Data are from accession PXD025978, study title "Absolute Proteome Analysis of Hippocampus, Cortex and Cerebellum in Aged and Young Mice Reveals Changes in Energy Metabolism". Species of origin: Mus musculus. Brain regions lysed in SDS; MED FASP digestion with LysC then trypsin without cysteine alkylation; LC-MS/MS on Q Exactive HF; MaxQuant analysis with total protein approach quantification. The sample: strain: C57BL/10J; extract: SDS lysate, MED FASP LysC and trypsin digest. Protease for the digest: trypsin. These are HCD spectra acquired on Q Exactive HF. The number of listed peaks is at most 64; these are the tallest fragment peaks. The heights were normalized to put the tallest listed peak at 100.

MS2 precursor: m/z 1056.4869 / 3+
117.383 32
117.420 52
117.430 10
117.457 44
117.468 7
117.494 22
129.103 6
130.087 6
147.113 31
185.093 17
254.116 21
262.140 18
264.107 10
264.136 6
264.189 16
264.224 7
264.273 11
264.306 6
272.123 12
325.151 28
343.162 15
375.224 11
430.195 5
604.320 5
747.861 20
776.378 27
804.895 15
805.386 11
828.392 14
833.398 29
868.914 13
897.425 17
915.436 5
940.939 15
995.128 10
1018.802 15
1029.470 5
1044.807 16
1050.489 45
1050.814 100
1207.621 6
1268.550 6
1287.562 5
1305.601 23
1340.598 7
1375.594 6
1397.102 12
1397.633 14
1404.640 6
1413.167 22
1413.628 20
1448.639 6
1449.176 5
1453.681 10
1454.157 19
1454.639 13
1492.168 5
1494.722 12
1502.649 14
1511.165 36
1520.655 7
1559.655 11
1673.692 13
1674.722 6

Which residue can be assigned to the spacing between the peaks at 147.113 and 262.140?
The two peaks differ by 115.027; this matches aspartate (D), residue mass 115.027.

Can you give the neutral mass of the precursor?
The expression (m/z − 1.00728) × 3 evaluates to 3166.439 Da.

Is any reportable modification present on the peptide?
Yes: acetylation on the N-terminus.

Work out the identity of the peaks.
147.113 y1 +K | 262.140 y2 +D | 375.224 y3 +L | 1207.621 y12 | 604.320 y12^2 | 1494.722 y15 +PSC | 747.861 y15^2 | 776.378 y16^2 +G | 804.895 y17^2 +G | 833.398 y18^2 +G | 868.914 y19^2 +A | 897.425 y20^2 +G | 940.939 y21^2 +S | 1305.601 y31^2 | 1413.167 y33^2 +SQ | 1448.639 y34^2 +A | 1492.168 y35^2 +S | 995.128 y35^3 | 1018.802 y36^3 +A | 185.093 b2 +[+42.0106]-AA | 272.123 b3 +S | 343.162 b4 +A | 430.195 b5 +S | 828.392 b9 | 915.436 b10 +S | 1029.470 b12 +GG | 1287.562 b16 | 1502.649 b19 +SGA | 1559.655 b20 +G | 1673.692 b22 +GG | 1268.550 b31^2 | 1340.598 b33^2 +SG | 1397.102 b34^2 +L | 1453.681 b35^2 +L | 1511.165 b36^2 +D | 129.103 y1-18 | 130.087 y1-17 | 1404.640 y33-17^2 | 254.116 b3-18 | 325.151 b4-18 | 1413.628 b18-18 | 1050.489 p-18^3 | 1050.814 p-17^3

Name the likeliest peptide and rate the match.
[+42.0106]-AASASQGGRSGGGGGSSGAGGGPSCGTSSSRSGLLDK, probability 99%